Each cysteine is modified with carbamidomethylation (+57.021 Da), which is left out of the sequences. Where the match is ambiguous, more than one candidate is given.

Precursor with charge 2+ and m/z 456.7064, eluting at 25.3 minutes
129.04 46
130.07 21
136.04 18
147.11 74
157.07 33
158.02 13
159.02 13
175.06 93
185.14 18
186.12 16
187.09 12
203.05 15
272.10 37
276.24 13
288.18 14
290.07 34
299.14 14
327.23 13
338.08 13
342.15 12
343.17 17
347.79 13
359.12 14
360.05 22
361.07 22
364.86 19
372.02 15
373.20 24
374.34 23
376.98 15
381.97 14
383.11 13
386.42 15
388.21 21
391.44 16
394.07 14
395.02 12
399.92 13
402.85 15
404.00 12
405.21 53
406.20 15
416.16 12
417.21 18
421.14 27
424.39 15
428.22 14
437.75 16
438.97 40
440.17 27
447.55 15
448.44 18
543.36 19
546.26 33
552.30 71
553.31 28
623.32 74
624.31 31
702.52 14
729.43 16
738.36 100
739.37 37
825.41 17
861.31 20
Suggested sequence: SSDAFTER
How sure: firm
Competing matches: nothing close
Formula: C37H57N11O16
Precursor error: -0.2 ppm
Backbone bonds with an ion: 5 of 7
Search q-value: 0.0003
Observed mass: 911.398 Da
Order not shown by the fragments: T6-R8
What each peak is:
- a2, 147.11
- b2-18 or y1-18, 157.07
- b2 or y1, 175.06
- b3-18, 272.10
- b3, 290.07
- b4-18, 343.17
- y3-17, 388.21
- y3, 405.21
- y3 13C, 406.20
- y4, 552.30
- y4 13C, 553.31
- y5, 623.32
- y5 13C, 624.31
- y6, 738.36
- y6 13C, 739.37
- y7, 825.41

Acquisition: The digesting enzyme was trypsin. Spectra were acquired by HCD fragmentation; the instrument was Orbitrap Fusion. Fragment tolerance: 0.5 m/z.